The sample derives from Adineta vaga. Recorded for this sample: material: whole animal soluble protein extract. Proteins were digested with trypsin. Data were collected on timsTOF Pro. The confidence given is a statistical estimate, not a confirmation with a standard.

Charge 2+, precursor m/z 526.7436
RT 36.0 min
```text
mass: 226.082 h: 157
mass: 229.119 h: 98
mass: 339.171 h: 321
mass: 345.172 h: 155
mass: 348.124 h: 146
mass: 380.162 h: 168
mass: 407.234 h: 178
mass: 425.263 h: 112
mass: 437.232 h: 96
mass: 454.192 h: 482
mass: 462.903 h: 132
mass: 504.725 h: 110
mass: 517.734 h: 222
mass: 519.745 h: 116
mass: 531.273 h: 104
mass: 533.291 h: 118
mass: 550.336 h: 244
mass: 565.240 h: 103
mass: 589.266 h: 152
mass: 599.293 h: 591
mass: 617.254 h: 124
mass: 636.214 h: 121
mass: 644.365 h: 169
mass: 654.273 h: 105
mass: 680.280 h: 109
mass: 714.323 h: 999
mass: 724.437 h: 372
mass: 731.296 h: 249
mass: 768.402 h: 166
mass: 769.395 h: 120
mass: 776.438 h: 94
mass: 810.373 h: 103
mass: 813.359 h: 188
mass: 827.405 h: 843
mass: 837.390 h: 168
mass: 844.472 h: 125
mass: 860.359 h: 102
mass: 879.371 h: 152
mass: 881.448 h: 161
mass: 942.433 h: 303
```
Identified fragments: b2 226.082, internal ID 229.119, b3 339.171, b4 454.192, p-H2O^2 517.734, a5 589.266, y4 599.293, b5 617.254, y5 714.323, b6 731.296, y6-NH3 810.373, y6 827.405, b7-H2O 860.359
Candidates:
* QD[-18.0106]IDYNFR [fair]